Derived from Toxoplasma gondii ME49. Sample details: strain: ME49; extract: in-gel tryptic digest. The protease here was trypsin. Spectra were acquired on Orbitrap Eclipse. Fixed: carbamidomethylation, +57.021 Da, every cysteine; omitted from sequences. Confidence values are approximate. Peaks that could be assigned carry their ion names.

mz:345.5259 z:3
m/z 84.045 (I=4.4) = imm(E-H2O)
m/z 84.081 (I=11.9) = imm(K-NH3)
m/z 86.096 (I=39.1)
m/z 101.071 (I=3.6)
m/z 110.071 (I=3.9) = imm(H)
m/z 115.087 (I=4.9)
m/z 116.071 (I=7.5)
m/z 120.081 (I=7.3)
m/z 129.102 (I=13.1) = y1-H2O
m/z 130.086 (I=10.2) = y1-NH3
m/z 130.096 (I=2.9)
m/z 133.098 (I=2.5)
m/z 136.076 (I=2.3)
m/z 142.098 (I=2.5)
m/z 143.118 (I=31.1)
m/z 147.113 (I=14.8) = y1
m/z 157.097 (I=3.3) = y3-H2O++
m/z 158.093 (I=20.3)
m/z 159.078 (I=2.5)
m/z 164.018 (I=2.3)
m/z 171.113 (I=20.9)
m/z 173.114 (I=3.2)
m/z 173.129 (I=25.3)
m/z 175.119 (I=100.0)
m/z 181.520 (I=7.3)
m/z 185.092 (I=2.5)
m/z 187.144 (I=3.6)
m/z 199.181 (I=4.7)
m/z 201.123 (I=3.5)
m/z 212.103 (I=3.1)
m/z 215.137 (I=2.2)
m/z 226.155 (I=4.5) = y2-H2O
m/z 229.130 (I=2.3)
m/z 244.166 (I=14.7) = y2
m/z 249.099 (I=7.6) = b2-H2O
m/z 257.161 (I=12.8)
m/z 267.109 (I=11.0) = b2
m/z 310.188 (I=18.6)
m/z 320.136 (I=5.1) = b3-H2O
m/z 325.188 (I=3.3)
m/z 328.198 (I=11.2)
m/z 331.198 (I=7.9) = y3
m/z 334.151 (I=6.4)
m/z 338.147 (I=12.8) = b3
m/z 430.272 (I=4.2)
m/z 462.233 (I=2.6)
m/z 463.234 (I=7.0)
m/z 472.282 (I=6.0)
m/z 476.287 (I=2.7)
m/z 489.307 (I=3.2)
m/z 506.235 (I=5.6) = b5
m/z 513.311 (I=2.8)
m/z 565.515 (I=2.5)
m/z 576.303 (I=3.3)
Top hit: EHAPAVVSPK
P(correct): 0.99
Chemical formula: C46H75N13O14; Theoretical neutral mass: 1033.5556 Da; Precursor mass error: +0.2 ppm; Matched intensity: 25%; Protein: Trichohyalin (TGME49_225200, S8EXC3)